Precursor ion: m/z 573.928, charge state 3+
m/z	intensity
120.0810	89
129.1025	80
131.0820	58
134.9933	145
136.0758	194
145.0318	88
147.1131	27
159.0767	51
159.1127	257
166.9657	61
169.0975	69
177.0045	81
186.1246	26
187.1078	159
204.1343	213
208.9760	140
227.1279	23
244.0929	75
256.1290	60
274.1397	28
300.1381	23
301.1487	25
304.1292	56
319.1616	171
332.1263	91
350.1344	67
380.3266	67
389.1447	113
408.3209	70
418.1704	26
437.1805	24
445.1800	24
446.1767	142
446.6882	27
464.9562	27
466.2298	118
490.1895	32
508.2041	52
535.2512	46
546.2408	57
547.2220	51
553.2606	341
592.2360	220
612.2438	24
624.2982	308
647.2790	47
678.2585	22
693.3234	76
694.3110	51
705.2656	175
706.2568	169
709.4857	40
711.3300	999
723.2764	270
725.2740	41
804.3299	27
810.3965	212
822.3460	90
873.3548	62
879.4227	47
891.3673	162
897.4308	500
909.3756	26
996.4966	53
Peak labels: 147.1131 (y1); 204.1343 (y2); 319.1616 (y3); 466.2298 (y4); 553.2606 (y5); 624.2982 (y6); 711.3300 (y7); 810.3965 (y8); 897.4308 (y9); 996.4966 (y10); 592.2360 (b6); 723.2764 (b7); 822.3460 (b8); 909.3756 (b9); 129.1025 (y1-H2O); 186.1246 (y2-H2O); 187.1078 (y2-NH3); 301.1487 (y3-H2O); 535.2512 (y5-H2O); 693.3234 (y7-H2O); 694.3110 (y7-NH3); 879.4227 (y9-H2O); 332.1263 (b3-NH3); 389.1447 (b4-NH3); 445.1800 (b5-H2O); 705.2656 (b7-H2O); 706.2568 (b7-NH3); 804.3299 (b8-H2O); 891.3673 (b9-H2O); 131.0820 (int SA-CO); 159.0767 (int SA); 244.0929 (int GGE); 256.1290 (int SVS-H2O); 274.1397 (int SVS); 350.1344 (int SFD); 120.0810 (immonium F); 136.0758 (immonium Y)
Putative peptide: QGYGGEMVSVSASFDGK picked at isotope +1 (confidence 90%)
PTMs: none
Theoretical neutral mass: 1717.7618 Da
Share of listed intensity explained: 76%
Backbone bonds with an ion: 11 of 16
Protein: Sex comb on midleg-like protein 4 (SCML4, Q8N228)
Organism: Homo sapiens
Precursor neutral mass: 1718.762 Da (M+1 peak)
Order not fixed by the main ion series: Q1-E6

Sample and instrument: Species of origin: Homo sapiens. Proteolytic enzyme: trypsin. Fragmented using HCD.